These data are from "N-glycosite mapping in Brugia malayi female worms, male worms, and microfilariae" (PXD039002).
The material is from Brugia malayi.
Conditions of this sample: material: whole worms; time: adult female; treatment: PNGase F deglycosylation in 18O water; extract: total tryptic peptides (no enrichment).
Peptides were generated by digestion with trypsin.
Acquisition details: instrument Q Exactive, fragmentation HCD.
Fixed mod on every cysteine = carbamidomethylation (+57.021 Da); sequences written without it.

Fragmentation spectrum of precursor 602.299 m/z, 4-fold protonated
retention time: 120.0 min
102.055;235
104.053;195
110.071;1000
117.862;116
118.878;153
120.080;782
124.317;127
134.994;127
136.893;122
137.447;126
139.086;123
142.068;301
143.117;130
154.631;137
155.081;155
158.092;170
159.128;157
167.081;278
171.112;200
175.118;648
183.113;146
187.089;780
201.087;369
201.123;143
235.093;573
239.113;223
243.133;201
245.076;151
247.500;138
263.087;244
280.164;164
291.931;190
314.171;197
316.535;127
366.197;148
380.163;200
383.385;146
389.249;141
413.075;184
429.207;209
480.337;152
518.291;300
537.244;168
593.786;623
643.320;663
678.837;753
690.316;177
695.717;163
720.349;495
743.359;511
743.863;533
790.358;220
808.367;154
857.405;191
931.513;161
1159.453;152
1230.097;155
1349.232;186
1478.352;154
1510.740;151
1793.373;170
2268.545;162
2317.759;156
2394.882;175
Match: MMFTPSLLEAVLDTHSDETIR
How sure: 0.99
Modifications: none; Theoretical neutral mass: 2405.1607 Da; Share of listed intensity explained: 65%; Cleavages seen: 12 of 20; Protein: Fatty acid synthase (Bm2014, A0A4E9F532); Observed mass: 2405.167 Da; Order not shown by the fragments: F3-L7, D13-T14, S16-D17, T19-I20
Marked peaks: 102.055: Imm-E, 104.053: Imm-M, 110.071: Imm-H, 120.080: Imm-F, 143.117: int. AV-CO, 158.092: y1-NH3, 171.112: int. AV, 175.118: y1, 183.113: int. SL-H2O, 201.087: int. EA, 201.123: int. SL, 235.093: a2, 239.113: int. TH, 243.133: int. LE, 245.076: b2-H2O, 263.087: b2, 314.171: int. LEA, 380.163: int. MFT, 389.249: y3, 429.207: y7(2+), 518.291: y4, 537.244: y9(2+), 593.786: y10(2+), 643.320: y11(2+), 678.837: y12(2+), 720.349: y6, 743.359: y13(2+), 743.863: y13(2+) isotope, 790.358: b7-H2O, 808.367: b7, 857.405: y7